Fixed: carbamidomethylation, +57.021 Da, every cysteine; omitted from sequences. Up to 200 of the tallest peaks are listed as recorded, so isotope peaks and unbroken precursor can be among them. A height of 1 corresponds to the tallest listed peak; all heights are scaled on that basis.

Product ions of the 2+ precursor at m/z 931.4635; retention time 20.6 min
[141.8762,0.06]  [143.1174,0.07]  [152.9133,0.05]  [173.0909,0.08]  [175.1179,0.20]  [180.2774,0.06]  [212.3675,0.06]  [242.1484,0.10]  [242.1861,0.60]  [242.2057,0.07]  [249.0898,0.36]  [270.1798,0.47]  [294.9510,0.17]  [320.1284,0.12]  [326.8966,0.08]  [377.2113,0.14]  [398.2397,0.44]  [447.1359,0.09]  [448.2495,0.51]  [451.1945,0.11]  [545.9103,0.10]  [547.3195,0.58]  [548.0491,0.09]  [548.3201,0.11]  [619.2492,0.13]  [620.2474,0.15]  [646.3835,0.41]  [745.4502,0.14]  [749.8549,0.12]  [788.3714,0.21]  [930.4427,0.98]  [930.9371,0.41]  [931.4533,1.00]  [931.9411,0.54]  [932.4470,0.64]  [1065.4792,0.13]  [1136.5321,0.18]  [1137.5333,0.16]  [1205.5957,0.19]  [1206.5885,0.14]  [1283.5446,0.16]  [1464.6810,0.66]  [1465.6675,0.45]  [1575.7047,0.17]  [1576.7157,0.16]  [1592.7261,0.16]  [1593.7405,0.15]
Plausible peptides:
1. [Acetyl]-KVQGSDSDEEVVVATTR	high, 98%
Calculated monoisotopic mass: 1860.9065 Da; Species: Homo sapiens; Measured neutral mass: 1860.912 Da; Order taken from the database: K1-V2, G4-D6, S7-E10
Annotated peaks: 931.4533 precursor++, 1464.6810 y14+, 242.1861 a2+, 547.3195 y5+, 448.2495 y4+, 270.1798 b2+, 398.2397 b3+, 646.3835 y6+, 175.1179 y1+, 1205.5957 y11+, 1575.7047 y15-NH3+, 1592.7261 y15+, 1576.7157 y15-NH3+ iso1, 1593.7405 y15+ iso1, 745.4502 y7+, 377.2113 y3+, 1206.5885 y11+ iso1, 548.3201 y5+ iso1, 447.1359 internal-DSDE, 173.0909 internal-AT, 143.1174 a1+

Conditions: Source species: Homo sapiens. Recorded for this sample: run type: fraction series; strain: Jurkat; material: cell lysate; extract: ubiquitinated peptides (COFRADIC enrichment); method: Q Exactive. Precursors were fragmented using HCD.